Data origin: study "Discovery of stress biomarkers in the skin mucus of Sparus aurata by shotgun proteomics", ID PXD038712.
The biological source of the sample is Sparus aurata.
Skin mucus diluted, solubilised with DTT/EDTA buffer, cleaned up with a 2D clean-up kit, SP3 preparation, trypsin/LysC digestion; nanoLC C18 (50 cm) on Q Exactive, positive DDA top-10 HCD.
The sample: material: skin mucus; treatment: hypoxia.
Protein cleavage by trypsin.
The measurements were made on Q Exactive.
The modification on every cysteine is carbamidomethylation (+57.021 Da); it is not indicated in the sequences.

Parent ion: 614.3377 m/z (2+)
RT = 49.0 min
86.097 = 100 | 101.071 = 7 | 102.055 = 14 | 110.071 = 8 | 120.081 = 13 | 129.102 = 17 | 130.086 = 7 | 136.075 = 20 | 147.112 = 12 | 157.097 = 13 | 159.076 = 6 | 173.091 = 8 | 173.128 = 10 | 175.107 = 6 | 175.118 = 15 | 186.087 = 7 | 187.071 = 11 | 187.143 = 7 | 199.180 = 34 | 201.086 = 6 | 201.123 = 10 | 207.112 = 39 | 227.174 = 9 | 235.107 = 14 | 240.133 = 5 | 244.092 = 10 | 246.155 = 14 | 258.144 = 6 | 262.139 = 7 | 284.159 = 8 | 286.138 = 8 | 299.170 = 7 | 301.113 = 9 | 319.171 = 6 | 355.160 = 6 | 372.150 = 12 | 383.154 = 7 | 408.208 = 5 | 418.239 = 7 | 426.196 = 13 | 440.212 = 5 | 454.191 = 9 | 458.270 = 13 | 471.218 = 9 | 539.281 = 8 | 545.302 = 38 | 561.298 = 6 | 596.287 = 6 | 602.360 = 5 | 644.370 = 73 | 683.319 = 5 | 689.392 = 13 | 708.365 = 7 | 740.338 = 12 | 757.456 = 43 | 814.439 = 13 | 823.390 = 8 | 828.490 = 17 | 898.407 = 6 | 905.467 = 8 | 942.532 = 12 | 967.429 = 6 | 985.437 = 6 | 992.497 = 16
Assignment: VGENAIVSPVSR (prob. 99%)
Mods: none
Elemental formula: C52H90N16O18
Theoretical neutral mass: 1226.6619 Da
Mass error: -0.9 ppm
Matched intensity: 53%
Species: Sparus aurata
Precursor neutral mass: 1226.661 Da
Residues whose order the peaks leave open: V1-G2, P9-S11
Fragment annotation:
* 86.097 = L/I immonium
* 102.055 = E immonium
* 129.102 = a2
* 157.097 = b2
* 159.076 = GE-28 internal
* 175.118 = y1
* 186.087 = NA internal
* 187.071 = GE internal
* 244.092 = EN internal
* 258.144 = a3
* 284.159 = VSP internal
* 286.138 = b3
* 299.170 = NAI internal
* 301.113 = GEN internal
* 372.150 = GENA internal
* 383.154 = b4-17
* 454.191 = b5-17
* 458.270 = y4
* 471.218 = b5
* 545.302 = y5
* 644.370 = y6
* 757.456 = y7
* 828.490 = y8
* 942.532 = y9
Probably mixed in: LLDGEGSLASGTGSSTSSSK, 3+, precursor 614.30. Ions: y1 147.112, b2 227.174, y4 408.208, y6 596.287, y7 683.319, y8 740.338, y10 898.407, y11 985.437